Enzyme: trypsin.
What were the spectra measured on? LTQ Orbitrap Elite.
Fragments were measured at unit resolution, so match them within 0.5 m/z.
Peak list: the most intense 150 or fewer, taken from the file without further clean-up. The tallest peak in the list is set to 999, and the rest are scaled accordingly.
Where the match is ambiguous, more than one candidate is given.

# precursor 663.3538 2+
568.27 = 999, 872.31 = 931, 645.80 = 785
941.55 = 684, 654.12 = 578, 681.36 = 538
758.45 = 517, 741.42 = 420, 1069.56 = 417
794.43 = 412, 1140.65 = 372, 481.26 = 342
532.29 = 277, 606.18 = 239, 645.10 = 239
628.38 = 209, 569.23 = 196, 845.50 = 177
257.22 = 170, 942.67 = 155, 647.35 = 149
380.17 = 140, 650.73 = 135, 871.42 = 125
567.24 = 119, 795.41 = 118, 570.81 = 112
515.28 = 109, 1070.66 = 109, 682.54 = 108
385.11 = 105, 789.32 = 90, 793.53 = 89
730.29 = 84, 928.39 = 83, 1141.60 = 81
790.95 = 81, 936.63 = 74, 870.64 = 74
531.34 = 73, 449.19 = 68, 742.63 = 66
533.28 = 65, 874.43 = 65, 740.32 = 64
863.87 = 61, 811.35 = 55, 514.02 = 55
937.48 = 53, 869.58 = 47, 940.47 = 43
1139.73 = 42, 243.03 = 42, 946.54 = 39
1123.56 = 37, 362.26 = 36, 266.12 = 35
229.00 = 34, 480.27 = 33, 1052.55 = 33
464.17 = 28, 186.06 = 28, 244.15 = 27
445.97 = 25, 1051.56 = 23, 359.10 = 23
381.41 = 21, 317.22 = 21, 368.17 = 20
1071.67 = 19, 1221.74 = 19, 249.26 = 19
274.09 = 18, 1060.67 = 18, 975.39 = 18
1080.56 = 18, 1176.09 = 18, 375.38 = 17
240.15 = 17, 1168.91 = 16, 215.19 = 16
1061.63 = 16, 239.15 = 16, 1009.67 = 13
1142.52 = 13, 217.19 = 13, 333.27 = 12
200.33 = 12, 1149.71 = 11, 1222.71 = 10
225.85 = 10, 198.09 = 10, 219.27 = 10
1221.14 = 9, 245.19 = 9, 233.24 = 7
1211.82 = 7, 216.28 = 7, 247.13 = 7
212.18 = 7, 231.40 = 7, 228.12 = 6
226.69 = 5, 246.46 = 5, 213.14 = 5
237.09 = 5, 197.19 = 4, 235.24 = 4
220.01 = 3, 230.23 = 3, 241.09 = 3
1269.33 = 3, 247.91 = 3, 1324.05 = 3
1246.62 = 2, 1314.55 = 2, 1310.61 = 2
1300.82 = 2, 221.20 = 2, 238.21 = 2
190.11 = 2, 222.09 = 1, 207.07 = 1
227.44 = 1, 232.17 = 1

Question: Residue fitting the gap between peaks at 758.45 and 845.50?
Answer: The gap is 87.05, which matches serine (S), residue mass 87.03.

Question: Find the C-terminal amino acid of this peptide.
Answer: It is lysine (K).

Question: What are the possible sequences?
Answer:
1) NAAQFLLSTNDK(+4.03), very strong

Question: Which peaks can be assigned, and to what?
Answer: 266.12 -> y2 | 380.17 -> y3 | 481.26 -> y4 | 568.27 -> y5 | 681.36 -> y6 | 794.43 -> y7 | 941.55 -> y8 | 1069.56 -> y9 | 1140.65 -> y10 | 570.81 -> y10^2 | 186.06 -> b2 | 257.22 -> b3 | 385.11 -> b4 | 532.29 -> b5 | 758.45 -> b7 | 845.50 -> b8 | 946.54 -> b9 | 362.26 -> y3-H2O | 464.17 -> y4-NH3 | 1051.56 -> y9-H2O | 1052.55 -> y9-NH3 | 1123.56 -> y10-NH3 | 515.28 -> b5-NH3 | 628.38 -> b6-NH3 | 741.42 -> b7-NH3 | 229.00 -> a3 | 654.12 -> precursor-H2O^2 | 533.28 -> b5 13C | 569.23 -> y5 13C | 682.54 -> y6 13C | 795.41 -> y7 13C | 942.67 -> y8 13C | 1070.66 -> y9 13C | 1141.60 -> y10 13C

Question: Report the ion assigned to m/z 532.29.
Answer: m/z 532.29 = b5; the first 5 residues (NAAQF), charge 1+.

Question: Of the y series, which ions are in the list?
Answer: y2, y3, y4, y5, y6, y7, y8, y9 and y10.